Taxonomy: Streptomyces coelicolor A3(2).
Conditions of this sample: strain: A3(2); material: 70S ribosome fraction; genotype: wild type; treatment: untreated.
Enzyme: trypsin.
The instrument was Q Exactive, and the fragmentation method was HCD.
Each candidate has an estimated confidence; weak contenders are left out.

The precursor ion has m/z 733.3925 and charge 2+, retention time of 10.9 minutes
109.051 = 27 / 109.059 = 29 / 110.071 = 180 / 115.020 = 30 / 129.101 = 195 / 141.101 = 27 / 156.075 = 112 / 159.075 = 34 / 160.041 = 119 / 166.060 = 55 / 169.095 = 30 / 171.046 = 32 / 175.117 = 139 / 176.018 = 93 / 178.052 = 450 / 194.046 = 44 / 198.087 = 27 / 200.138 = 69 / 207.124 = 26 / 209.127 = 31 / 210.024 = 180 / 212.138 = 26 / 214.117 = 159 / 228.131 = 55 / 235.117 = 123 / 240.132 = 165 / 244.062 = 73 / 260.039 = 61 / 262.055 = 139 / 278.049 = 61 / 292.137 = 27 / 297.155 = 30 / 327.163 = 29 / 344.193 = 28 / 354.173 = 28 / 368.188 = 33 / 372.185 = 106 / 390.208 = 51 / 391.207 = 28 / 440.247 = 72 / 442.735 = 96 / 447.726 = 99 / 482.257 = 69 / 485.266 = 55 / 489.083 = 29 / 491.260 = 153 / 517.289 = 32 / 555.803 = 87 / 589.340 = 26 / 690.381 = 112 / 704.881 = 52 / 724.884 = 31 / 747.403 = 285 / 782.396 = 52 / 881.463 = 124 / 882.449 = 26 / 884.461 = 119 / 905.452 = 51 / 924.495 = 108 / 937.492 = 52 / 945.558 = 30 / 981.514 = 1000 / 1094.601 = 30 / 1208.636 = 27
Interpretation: GTVNLPHGTGK(cam)TAR [moderate]
Assigned peaks:
110.07: H immonium
159.08: b2+
175.12: y1+
200.14: internal NL-CO
207.12: internal PH-CO
214.12: internal VN
228.13: internal NL
235.12: internal PH
240.13: b3-H2O+
292.14: internal PHG
354.17: b4-H2O+
372.19: b4+
442.74: y8++
482.26: y9-H2O++
485.27: b5+
491.26: y9++
589.34: y5+
690.38: y6+
704.88: y13++
724.88: p-NH3++
747.40: y7+
884.46: y8+
981.51: y9+
1094.60: y10+
1208.64: y11+